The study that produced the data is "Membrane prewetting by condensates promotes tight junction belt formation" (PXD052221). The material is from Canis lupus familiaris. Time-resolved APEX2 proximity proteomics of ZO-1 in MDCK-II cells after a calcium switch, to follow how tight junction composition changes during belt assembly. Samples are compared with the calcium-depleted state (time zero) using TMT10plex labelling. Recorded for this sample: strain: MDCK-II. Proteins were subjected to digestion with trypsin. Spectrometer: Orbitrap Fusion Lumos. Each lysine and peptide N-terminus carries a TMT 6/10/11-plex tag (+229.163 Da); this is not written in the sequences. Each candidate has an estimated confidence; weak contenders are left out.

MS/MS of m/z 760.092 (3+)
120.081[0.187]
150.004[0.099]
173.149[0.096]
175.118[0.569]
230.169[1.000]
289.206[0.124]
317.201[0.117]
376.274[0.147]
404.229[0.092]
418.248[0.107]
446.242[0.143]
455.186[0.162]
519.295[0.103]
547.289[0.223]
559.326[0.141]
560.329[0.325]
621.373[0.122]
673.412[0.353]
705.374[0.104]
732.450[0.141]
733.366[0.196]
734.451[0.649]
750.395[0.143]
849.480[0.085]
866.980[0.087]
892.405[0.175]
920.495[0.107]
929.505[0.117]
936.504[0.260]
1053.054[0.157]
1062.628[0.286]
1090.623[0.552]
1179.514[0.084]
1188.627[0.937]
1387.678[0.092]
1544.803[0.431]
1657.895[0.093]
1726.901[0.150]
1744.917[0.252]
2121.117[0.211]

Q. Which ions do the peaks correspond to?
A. 120.081 is imm(F), 175.118 is y1, 230.169 is intact tag, 289.206 is a1, 317.201 is b1, 404.229 is y3-17, 418.248 is a2, 446.242 is b2, 455.186 is internal-PNQD, 519.295 is a3, 547.289 is b3, 621.373 is y5, 705.374 is a4, 733.366 is b4, 734.451 is y6, 849.480 is y7, 920.495 is b12-18^2+, 929.505 is b12^2+, 1062.628 is a5, 1090.623 is b5, 1188.627 is y10, 1544.803 is b9, 1657.895 is b10, 1726.901 is b11-18, 1744.917 is b11

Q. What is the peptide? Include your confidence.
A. SETWKPNQDLSLFVR (very strong)

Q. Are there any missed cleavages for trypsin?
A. Missed cleavages: none.

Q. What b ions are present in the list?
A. b1, b2, b3, b4, b5, b9, b10, b11 and b12.